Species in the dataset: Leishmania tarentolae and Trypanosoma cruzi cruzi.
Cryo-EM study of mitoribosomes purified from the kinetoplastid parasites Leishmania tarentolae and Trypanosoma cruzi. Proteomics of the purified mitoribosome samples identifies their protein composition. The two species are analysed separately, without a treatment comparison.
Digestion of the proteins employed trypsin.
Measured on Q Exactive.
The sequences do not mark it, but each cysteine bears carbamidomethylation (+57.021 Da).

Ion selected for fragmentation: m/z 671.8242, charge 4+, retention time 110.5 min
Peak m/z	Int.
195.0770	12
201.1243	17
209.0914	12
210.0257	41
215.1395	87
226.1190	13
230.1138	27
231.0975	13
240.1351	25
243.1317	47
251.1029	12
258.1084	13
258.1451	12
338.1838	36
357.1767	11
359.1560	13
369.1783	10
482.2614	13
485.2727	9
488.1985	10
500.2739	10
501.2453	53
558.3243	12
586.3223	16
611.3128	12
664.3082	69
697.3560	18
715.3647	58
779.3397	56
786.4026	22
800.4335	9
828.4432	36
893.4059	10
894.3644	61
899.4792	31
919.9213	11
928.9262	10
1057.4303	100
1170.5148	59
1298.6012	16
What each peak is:
338.1838: y2
501.2453: y3
664.3082: y4
779.3397: y5
894.3644: y6
1057.4303: y7
1170.5148: y8
1298.6012: y9
893.4059: y13++
928.9262: y14++
243.1317: b2
357.1767: b3
485.2727: b4
586.3223: b5
715.3647: b6
828.4432: b7
899.4792: b8
919.9213: y14-H2O++
697.3560: b6-H2O
215.1395: a2
558.3243: a5
230.1138: internal TQ
231.0975: internal TE
240.1351: internal EK-H2O
258.1084: internal QE
258.1451: internal EK
359.1560: internal TQE
488.1985: internal TQEE
500.2739: internal EEKI
Best match: LENKTEIATQEEKIYDDYYYR (high, 99%)
Modified residues: none | Intensity explained: 84% | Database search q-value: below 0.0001 | Protein: Enoyl-CoA hydratase/isomerase domain-containing protein (LtaPh_3633800, A0A640KUU3) | Protein positions: 1077-1097 | Taxon: Leishmania tarentolae | Neutral mass: 2683.268 Da | Order not shown by the fragments: L1-E2, T9-E12, Y20-R21